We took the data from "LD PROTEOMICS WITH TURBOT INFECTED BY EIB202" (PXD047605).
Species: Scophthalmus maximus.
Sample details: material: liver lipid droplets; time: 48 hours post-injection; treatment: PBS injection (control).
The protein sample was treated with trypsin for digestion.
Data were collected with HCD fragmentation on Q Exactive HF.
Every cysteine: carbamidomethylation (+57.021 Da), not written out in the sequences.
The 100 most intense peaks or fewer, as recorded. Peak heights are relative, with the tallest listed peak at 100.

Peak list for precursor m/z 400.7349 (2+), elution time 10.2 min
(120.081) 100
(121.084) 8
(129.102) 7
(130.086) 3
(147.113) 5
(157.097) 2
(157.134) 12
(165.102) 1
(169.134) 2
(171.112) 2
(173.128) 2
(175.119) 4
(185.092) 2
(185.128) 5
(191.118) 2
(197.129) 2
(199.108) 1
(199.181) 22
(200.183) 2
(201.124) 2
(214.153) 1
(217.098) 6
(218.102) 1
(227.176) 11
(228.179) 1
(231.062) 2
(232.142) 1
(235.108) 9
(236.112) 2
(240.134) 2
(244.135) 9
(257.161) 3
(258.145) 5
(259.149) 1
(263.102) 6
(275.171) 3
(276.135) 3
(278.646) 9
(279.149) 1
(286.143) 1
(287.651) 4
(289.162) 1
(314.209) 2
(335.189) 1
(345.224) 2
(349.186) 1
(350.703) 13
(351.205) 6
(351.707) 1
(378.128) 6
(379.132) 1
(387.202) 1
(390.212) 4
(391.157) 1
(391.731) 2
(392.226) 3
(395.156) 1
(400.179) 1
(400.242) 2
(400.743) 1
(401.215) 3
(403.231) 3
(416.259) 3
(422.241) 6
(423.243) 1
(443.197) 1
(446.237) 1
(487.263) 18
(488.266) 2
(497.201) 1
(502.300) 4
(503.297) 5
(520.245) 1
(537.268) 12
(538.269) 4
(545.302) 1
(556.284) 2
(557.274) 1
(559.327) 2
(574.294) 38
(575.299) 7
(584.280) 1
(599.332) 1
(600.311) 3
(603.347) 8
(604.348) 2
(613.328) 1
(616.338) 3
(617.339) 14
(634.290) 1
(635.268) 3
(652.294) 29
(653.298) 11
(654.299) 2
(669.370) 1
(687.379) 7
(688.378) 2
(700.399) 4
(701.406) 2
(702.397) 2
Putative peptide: LLSPTGGR
Probability correct: 99%
Mods: none
Molecular formula: C34H61N11O11
Calculated monoisotopic mass: 799.4552 Da
Matched intensity: 30%
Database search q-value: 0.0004
Neutral mass: 799.455 Da
Order not shown by the fragments: none
Annotated peaks: 175.119 y1, 199.181 a2, 200.183 a2 iso1, 227.176 b2, 228.179 b2 iso1, 232.142 y2, 244.135 y5^2+, 278.646 y6-H2O^2+, 279.149 y6-H2O^2+ iso1, 287.651 y6^2+, 289.162 y3, 314.209 b3, 335.189 y7-H2O^2+, 390.212 y4, 391.731 parent-H2O^2+, 392.226 parent-NH3^2+, 487.263 y5, 488.266 y5 iso1, 556.284 y6-H2O, 557.274 y6-NH3, 574.294 y6, 575.299 y6 iso1, 669.370 y7-H2O, 687.379 y7, 688.378 y7 iso1